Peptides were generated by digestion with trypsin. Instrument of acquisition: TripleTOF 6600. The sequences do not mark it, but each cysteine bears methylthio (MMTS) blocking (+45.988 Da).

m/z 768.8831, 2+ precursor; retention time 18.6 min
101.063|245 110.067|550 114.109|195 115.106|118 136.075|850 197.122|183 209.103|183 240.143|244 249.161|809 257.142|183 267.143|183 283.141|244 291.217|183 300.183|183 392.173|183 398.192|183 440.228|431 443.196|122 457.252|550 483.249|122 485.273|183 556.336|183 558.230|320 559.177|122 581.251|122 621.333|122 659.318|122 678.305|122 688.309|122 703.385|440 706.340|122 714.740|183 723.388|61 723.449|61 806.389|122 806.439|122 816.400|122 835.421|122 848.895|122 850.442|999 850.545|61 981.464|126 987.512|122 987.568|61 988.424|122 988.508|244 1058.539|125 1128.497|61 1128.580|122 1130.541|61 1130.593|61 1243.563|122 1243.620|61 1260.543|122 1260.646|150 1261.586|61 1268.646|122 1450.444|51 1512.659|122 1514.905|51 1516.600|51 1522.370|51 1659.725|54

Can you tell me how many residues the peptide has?
Residues: 13.

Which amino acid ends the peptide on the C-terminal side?
Residue: arginine (R).

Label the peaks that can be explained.
y4 = 457.252, y5 +V = 556.336, y6 +F = 703.385, y7 +F = 850.442, y8 +H = 987.512, y9 +A = 1058.539, y11 +DS = 1260.646, b3 +YID = 392.173, b8 = 981.464, y4-NH3 = 440.228, y10-NH3 = 1128.580, y11-NH3 = 1243.563, b7-H2O = 816.400, a2 = 249.161, internal AH = 209.103, internal PQG = 283.141, internal SAHF = 443.196, imm Y = 136.075

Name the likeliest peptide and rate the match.
  YIDSAHFFVPQGR 99%

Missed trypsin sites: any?
No missed cleavages.

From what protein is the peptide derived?
DUF642 domain-containing protein (COLO4_23985, A0A1R3IDP8), residues 236 to 248.

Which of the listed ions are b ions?
b3 and b8.